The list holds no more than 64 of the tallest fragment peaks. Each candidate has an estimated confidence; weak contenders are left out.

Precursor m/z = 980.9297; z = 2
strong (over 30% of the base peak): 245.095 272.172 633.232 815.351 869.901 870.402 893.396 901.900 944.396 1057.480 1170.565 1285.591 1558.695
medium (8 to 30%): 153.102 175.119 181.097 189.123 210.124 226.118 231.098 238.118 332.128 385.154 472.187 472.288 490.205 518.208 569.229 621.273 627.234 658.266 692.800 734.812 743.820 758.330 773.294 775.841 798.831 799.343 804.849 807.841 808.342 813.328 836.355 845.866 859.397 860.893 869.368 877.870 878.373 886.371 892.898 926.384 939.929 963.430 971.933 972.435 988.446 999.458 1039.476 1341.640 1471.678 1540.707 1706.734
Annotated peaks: 901.900 (y16++), 245.095 (internal-PM(+15.99)), 815.351 (y8), 944.396 (y9), 1558.695 (y14), 1057.480 (y10), 870.402 (y16-CH4SO++ M+1), 1285.591 (y12), 893.396 (y16-H2O++ M+1), 1170.565 (y11), 869.901 (y16-CH4SO++), 633.232 (internal-PM(+15.99)SWD), 972.435 (parent-H2O++ M+1), 238.118 (b3-H2O), 892.898 (y16-H2O++), 332.128 (internal-PM(+15.99)S), 1471.678 (y13), 971.933 (parent-H2O++), 758.330 (y7), 926.384 (y9-H2O), 472.187 (b5-H2O), 518.208 (internal-PM(+15.99)SW), 878.373 (b16-H2O++ M+1), 621.273 (y6), 385.154 (b4-H2O), 231.098 (internal-TE), 658.266 (b6-H2O), 1039.476 (y10-H2O), 886.371 (b8-H2O), 189.123 (y2), 773.294 (b7-H2O), 877.870 (b16-H2O++), 999.458 (b9-H2O)
Rank 1: GTPM(+15.99)SWDLLEGHSDTEGI
Confidence: secure
Next best: none
Modifications: oxidation on M4
Elemental formula: C83H125N21O32S
Mass error: -3.7 ppm
Matched intensity: 67%
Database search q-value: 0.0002
Source protein: N-acetylneuraminate synthase (Pden_3556, A1B7Y2)
Residues: 341-358
Observed mass: 1959.845 Da
Residues the ladder does not order: G1-T2, P3-M4, S13-E16, G17-I18

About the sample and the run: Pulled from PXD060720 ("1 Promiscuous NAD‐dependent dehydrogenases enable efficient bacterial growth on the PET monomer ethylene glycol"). The sample was prepared from Paracoccus denitrificans SD1. The study asks which enzymes let Paracoccus denitrificans grow on the PET monomer ethylene glycol. Label-free whole-cell proteomics compared cells grown on ethylene glycol with cells grown on glyoxylate, and also profiled laboratory-evolved strains grown on ethylene glycol. The sample: material: cells. Proteolytic enzyme: trypsin. Instrument: Orbitrap Exploris 480; fragmentation: HCD.